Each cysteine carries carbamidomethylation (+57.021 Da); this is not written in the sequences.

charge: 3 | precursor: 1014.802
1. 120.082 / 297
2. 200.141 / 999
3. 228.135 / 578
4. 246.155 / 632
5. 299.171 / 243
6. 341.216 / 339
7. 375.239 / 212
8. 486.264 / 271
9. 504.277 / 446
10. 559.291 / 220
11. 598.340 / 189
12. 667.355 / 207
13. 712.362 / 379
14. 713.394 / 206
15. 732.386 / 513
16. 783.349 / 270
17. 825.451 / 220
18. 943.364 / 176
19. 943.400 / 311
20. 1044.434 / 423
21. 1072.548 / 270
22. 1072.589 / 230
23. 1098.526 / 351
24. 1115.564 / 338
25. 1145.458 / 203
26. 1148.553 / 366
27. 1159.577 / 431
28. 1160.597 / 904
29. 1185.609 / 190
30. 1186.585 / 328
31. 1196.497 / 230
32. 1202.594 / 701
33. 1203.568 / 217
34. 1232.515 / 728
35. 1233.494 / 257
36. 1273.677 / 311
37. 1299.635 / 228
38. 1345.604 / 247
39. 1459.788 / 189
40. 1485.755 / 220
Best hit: GILEYTEDQVVSTDFLSTTCSSTFDAR (0.90)
Monoisotopic mass: 3041.3812 Da; Intensity explained: 23%; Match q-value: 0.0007
Peaks accounted for: [(246.155, "y2"), (783.349, "y7"), (943.400, "y8"), (1044.434, "y9"), (1232.515, "y11"), (1345.604, "y12"), (1148.553, "b10"), (120.082, "immonium F")]

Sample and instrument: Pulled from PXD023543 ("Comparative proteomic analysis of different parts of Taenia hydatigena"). The biological material was derived from Taenia hydatigena. Proteolysis was carried out with trypsin. Instrument for these spectra: TripleTOF 5600.